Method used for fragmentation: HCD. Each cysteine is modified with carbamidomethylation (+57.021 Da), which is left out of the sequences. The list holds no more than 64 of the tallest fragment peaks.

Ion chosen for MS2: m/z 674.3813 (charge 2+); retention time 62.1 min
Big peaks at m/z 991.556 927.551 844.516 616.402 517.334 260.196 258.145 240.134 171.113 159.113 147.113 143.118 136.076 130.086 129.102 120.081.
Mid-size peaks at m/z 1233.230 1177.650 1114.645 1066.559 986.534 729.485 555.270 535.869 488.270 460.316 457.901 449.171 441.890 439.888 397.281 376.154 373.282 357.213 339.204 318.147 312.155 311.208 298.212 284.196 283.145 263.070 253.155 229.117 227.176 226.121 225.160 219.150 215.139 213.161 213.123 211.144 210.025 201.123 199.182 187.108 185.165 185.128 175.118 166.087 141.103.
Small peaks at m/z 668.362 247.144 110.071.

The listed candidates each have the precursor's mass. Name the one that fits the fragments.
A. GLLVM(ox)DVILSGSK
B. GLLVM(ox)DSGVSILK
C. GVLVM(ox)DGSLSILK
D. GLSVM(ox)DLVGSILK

GLSVM(ox)DLVGSILK (D). Matches among the b and y ions: 4 for A, 8 for B, 4 for C and 13 for D.

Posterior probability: 0.99
Peak labels:
y1-H2O: 129.102
y1-NH3: 130.086
a2: 143.118
y1: 147.113
SV-CO internal: 159.113
b2: 171.113
LV-CO internal: 185.165
SV internal: 187.108
IL-CO internal: 199.182
LS internal: 201.123
LV internal: 213.161
IL internal: 227.176
DL internal: 229.117
b3-H2O: 240.134
b3: 258.145
y2: 260.196
M(ox)D internal: 263.070
b4-H2O: 339.204
b4: 357.213
y3: 373.282
M(ox)DL internal: 376.154
SVM(ox)D internal: 449.171
y4: 460.316
y5: 517.334
y6: 616.402
b7-CH4SO: 668.362
y7: 729.485
y8: 844.516
y9-CH4SO: 927.551
y9: 991.556
y11: 1177.650